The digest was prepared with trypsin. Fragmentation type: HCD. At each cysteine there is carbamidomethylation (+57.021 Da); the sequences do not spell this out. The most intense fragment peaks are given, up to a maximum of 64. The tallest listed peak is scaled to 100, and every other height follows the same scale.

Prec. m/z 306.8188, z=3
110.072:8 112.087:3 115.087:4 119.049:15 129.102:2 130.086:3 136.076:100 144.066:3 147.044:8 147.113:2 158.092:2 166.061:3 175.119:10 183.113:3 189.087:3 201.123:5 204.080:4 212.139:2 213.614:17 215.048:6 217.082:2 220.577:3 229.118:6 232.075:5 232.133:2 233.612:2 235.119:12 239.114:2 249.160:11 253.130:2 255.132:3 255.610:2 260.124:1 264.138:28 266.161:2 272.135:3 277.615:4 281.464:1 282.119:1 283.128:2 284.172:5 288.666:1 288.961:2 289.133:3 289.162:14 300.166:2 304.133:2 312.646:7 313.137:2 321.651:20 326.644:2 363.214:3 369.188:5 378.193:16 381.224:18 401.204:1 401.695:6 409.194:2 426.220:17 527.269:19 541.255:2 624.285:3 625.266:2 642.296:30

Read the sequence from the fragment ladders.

Precursor at m/z 306.8188 and 3+, hence neutral mass 917.435 Da.

y ladder (C-terminus first), start = water + proton (19.018):
y1 175.119: +156.101 = R
y2 289.162: +114.043 = N
y3 426.220: +137.058 = H
y4 527.269: +101.049 = T
y5 642.296: +115.027 = D
Subtracting the last y ion from MH+: 276.15 = a gap, perhaps L/I + Y

Result: [276.15 Da]DTHNR, incomplete where a mass is shown.

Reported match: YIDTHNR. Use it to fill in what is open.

- YI: calculated 276.147, observed 276.15
Peptide mass: 917.436 Da (calculated).

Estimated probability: 99%
Marked peaks: Imm-Y at 136.08, y5 at 642.30, y4^2+ at 264.14, y5^2+ at 321.65, y4 at 527.27, y3 at 426.22, y3^2+ at 213.61, y6^2+ at 378.19, y2 at 289.16, a2 at 249.16, y1 at 175.12, Imm-H at 110.07, y5-18^2+ at 312.65, int(ID) at 229.12, int(ID-28) at 201.12, y6-18^2+ at 369.19, int(DT-28) at 189.09, y4-18^2+ at 255.13, y5-18 at 624.29, y2-17 at 272.14, Imm-R-17 at 112.09, y5-17^2+ at 313.14, int(TH) at 239.11, y1-17 at 158.09, y3-17 at 409.19, int(DT) at 217.08, y5-17 at 625.27